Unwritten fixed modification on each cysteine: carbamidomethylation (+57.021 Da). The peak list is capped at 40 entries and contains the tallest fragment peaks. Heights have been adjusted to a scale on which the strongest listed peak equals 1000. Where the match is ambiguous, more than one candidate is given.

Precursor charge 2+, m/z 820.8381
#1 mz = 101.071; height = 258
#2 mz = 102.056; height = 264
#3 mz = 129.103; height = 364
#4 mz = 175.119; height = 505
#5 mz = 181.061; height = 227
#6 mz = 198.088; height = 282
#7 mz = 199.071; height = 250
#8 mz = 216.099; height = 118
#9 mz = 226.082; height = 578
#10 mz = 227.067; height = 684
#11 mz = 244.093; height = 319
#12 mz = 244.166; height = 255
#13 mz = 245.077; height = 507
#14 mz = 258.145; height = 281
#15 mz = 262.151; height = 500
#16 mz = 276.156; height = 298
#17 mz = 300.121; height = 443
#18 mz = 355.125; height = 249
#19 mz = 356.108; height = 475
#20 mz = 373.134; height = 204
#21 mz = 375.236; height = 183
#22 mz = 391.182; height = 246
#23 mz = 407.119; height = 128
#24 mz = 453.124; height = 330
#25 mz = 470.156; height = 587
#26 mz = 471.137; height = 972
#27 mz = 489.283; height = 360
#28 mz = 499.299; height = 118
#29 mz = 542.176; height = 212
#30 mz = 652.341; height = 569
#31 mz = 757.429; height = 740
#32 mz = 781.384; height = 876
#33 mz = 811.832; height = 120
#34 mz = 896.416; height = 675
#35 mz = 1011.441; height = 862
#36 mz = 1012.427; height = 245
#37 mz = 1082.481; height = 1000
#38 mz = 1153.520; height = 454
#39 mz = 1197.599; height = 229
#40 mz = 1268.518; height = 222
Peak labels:
175.119,y1+ +R
262.151,y2+ +S
375.236,y3+ +I
489.283,y4+ +N
652.341,y5+ +Y
781.384,y6+ +E
896.416,y7+ +D
1011.441,y8+ +D
1082.481,y9+ +A
1153.520,y10+ +A
244.093,b2+ +QD
373.134,b3+ +E
226.082,b2-H2O+
227.067,b2-NH3+
355.125,b3-H2O+
356.108,b3-NH3+
470.156,b4-H2O+
471.137,b4-NH3+
542.176,b5-NH3+
101.071,a1+
216.099,a2+
811.832,p-H2O++
245.077,int(DE)
102.056,immonium E
Hits:
1) QDEDAADDEYNISR (99%)
Calculated monoisotopic mass: 1639.6598 Da; Mass error: +1.1 ppm; Matched intensity: 71%; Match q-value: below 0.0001; Protein match: Importin-95 (NCU02011, Q7SFM1); Protein positions: 338-351; Taxon: Neurospora crassa; Measured neutral mass: 1639.662 Da

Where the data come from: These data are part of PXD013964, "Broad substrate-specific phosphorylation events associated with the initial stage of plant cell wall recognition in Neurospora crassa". The sample comes from Neurospora crassa. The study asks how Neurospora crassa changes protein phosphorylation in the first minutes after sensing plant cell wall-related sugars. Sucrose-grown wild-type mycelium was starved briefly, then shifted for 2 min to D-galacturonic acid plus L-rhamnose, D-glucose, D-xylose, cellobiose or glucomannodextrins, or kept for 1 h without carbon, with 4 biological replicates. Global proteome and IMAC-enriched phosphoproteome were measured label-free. Conditions of this sample: strain: FGSC 2489; genotype: wild type; medium: Vogel's salts, pre-grown on 2% sucrose; treatment: cellobiose; dose: 0.5%; time: 2 minute. For digestion, trypsin was used. Acquisition instrument: Q Exactive.